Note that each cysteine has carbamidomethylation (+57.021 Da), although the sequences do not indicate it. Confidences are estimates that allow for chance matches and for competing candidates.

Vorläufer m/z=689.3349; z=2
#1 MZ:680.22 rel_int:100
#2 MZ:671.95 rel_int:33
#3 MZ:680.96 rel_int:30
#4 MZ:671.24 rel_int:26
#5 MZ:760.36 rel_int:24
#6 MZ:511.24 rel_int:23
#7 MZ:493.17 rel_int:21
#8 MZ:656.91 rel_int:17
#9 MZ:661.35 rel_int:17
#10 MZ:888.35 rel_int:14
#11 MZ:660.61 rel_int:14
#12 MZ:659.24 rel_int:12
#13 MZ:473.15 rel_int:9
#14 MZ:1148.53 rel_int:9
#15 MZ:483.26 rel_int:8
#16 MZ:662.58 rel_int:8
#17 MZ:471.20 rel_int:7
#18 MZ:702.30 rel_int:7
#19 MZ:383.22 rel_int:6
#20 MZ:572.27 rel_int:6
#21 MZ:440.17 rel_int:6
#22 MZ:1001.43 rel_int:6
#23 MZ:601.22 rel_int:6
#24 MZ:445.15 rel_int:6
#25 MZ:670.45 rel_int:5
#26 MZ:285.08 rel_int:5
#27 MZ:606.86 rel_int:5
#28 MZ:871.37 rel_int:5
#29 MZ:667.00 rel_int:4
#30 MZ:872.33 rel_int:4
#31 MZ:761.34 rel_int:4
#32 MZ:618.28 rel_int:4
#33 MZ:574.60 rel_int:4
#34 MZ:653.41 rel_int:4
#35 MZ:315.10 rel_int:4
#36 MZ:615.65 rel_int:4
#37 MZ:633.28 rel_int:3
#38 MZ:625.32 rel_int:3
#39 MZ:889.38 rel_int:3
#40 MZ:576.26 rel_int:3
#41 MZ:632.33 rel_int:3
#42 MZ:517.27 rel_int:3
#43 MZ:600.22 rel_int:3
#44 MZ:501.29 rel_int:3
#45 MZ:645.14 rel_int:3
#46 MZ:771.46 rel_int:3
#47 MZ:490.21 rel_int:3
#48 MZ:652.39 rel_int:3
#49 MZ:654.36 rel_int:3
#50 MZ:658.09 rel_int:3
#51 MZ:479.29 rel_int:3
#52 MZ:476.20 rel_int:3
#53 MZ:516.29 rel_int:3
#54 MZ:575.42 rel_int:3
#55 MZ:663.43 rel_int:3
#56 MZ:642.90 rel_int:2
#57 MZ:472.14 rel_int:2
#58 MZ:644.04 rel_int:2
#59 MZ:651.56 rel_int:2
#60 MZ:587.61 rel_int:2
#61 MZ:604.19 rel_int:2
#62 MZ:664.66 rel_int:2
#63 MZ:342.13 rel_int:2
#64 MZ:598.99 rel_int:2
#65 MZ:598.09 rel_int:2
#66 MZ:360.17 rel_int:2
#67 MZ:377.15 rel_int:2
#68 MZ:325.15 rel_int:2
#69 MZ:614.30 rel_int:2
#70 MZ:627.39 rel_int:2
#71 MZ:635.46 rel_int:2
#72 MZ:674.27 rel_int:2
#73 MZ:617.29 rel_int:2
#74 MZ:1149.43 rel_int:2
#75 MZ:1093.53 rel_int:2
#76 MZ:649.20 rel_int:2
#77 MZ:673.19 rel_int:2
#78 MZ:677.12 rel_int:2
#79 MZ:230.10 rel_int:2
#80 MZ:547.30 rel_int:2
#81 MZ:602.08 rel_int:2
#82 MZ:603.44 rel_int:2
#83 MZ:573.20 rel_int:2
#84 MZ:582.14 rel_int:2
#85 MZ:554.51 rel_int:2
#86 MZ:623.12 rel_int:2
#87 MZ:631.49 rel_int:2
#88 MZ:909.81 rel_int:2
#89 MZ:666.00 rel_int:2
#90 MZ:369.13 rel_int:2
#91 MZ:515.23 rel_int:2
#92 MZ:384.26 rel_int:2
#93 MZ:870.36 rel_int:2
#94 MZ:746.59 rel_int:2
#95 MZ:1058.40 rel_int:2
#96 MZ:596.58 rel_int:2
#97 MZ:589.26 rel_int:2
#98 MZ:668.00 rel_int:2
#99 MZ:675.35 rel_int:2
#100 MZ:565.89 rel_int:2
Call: QTFLQTSTSVHE (99%)
Modifications: none; Matched intensity: 39%; Backbone bonds with an ion: 9 of 11; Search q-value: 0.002
Peak labels: 680.22 precursor-H2O²⁺ | 760.36 y7 | 888.35 y8 | 659.24 y6 | 473.15 b4-NH3 | 1148.53 y10 | 471.20 y4 | 702.30 b6-NH3 | 572.27 y5 | 1001.43 y9 | 601.22 b5-NH3 | 285.08 y2 | 871.37 y8-NH3 | 761.34 y7 iso1 | 618.28 b5 | 625.32 y11²⁺ | 600.22 b5-H2O | 490.21 b4 | 360.17 b3-NH3 | 377.15 b3 | 1149.43 y10 iso1 | 1093.53 b10 | 602.08 b5-NH3 iso1 | 573.20 y5 iso1

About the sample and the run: Experimental condition: run type: standard; material: synthetic tryptic peptide pool. Instrument: Orbitrap Fusion ETD, CID. Fragments were measured at unit resolution, so match them within 0.5 m/z. Source: synthetic peptides.